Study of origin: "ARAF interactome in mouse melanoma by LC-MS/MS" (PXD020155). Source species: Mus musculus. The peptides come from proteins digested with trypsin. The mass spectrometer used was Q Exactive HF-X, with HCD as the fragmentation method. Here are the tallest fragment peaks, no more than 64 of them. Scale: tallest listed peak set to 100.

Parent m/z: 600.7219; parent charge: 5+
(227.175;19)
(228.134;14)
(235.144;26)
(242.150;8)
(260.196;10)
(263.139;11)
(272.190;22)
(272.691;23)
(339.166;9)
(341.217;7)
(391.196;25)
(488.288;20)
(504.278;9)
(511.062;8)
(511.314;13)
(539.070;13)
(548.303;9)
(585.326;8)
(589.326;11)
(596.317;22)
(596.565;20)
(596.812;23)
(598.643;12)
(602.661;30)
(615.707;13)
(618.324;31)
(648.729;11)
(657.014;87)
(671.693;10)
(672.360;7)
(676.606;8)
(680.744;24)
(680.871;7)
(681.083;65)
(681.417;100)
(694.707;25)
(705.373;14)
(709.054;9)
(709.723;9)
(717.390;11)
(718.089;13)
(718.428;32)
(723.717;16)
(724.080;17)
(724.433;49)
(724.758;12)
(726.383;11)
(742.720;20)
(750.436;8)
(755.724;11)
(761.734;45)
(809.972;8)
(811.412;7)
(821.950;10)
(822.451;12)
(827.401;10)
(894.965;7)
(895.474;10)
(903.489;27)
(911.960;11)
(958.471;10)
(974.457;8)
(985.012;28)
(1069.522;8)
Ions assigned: {"260.196": "y2 +LK", "821.950": "y14²⁺", "548.303": "y14³⁺", "903.489": "y15²⁺ +Y", "602.661": "y15³⁺", "985.012": "y16²⁺ +Y", "657.014": "y16³⁺", "694.707": "y17³⁺ +L", "723.717": "y18³⁺ +S", "742.720": "y19³⁺ +G", "761.734": "y20³⁺ +G", "263.139": "b2 +YV", "391.196": "b3 +Q", "504.278": "b4 +L", "618.324": "b5 +N", "717.390": "b6 +V", "894.965": "y15-NH3²⁺", "235.144": "a2", "341.217": "VQL internal", "822.451": "y14²⁺ 13C", "895.474": "y15-NH3²⁺ 13C"}
Candidate: YVQLNVGGSLYYTTVRALTRHDTMLK
Assignment confidence: fairly confident, 90%
Alternatives: -
Modified residues: none; Elemental formula: C134H215N37O39S; Theoretical neutral mass: 2998.5699 Da; Precursor error: +1.1 ppm; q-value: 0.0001; Source protein: BTB/POZ domain-containing adapter for CUL3-mediated RhoA degradation protein 2 (Tnfaip1, O70479); Stretches of unproven order: Y1-V2, T13-M24, L25-K26